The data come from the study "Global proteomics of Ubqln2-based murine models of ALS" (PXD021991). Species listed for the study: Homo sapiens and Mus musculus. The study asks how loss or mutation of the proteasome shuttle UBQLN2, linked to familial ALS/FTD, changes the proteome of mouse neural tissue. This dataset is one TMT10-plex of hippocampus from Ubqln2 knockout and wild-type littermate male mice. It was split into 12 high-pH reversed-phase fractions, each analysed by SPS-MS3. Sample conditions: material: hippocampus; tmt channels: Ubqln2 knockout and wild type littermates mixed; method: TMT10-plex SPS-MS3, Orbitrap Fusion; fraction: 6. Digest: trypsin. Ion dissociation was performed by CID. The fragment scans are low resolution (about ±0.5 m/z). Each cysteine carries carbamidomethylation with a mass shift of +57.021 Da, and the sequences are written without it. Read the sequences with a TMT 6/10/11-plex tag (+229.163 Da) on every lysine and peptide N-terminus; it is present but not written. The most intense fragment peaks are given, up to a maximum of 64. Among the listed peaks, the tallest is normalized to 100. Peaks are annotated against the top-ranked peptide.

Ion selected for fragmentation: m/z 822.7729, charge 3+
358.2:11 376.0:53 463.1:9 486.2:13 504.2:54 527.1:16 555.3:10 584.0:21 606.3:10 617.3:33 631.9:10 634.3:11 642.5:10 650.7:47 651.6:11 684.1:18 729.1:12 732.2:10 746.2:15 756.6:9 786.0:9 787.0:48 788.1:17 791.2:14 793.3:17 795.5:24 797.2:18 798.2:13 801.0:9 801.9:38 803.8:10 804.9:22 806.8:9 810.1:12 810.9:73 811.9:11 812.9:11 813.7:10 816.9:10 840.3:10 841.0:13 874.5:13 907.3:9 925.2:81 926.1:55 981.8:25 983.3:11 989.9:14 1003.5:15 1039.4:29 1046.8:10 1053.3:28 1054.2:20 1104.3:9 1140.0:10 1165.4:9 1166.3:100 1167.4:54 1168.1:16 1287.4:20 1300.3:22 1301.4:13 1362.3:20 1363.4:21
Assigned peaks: y1 = 376.0; y2 = 504.2; y3 = 617.3; y9++ = 650.7; b11++ = 732.2; y4 = 746.2; p-H2O+++ = 816.9; y5 = 874.5; b14++ = 925.2; b15++ = 981.8; y6 = 1003.5; b7 = 1053.3; b7 isotope = 1054.2; y7 = 1104.3; b8 = 1166.3; b8 isotope = 1167.4
Call: SSYEVEELPVTEQELQK
Confidence: 99%
Calculated mass: 2465.2943 Da | Precursor mass error: +1.0 ppm | Matched intensity: 41% | Protein: Vacuolar protein sorting 13D (Vps13d, B1ART2) | Position in protein: 3803-3819